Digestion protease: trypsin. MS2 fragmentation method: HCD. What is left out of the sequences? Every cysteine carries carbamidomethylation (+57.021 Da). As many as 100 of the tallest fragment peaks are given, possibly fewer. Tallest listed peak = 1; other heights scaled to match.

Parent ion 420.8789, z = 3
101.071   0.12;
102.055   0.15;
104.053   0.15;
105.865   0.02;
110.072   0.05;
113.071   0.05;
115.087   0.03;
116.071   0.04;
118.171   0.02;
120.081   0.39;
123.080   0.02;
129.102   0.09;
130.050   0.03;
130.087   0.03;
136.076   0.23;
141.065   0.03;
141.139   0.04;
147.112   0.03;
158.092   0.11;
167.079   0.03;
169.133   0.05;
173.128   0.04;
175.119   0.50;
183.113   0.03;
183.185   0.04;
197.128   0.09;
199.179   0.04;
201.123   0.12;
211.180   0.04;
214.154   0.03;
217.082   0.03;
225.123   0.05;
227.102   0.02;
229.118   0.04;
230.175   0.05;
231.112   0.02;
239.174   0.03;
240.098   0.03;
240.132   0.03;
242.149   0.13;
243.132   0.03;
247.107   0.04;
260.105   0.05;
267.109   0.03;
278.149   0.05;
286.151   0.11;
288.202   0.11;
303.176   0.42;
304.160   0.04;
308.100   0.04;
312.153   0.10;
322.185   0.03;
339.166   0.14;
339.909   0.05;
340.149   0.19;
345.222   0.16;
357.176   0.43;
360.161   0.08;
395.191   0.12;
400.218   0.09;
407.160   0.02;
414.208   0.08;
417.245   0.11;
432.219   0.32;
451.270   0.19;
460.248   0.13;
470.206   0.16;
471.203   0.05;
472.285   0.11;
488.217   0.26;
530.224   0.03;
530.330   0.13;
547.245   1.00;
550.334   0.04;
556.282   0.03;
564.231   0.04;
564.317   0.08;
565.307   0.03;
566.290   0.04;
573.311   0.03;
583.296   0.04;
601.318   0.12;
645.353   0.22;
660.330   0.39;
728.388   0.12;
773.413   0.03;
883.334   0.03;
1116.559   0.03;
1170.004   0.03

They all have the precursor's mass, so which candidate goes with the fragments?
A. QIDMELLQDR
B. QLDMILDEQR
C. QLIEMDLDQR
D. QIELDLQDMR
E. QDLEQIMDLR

Answer: B, QLDMILDEQR. Matched fragment ions of the b and y series: 5 for A, 9 for B, 3 for C, 2 for D and 3 for E.

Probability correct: 99%
Labelled peaks: 101.07 [a1], 102.06 [Imm-E], 104.05 [Imm-M], 158.09 [y1-NH3], 175.12 [y1], 201.12 [int LD-CO], 214.15 [a2], 225.12 [b2-NH3], 229.12 [int LD], 242.15 [b2], 286.15 [y2-NH3], 303.18 [y2], 339.17 [b3-H2O], 340.15 [b3-NH3], 357.18 [b3], 360.16 [int LDM], 414.21 [y3-H2O], 432.22 [y3], 470.21 [b4-H2O], 488.22 [b4], 530.22 [y4-NH3], 547.25 [y4], 660.33 [y5], 773.41 [y6]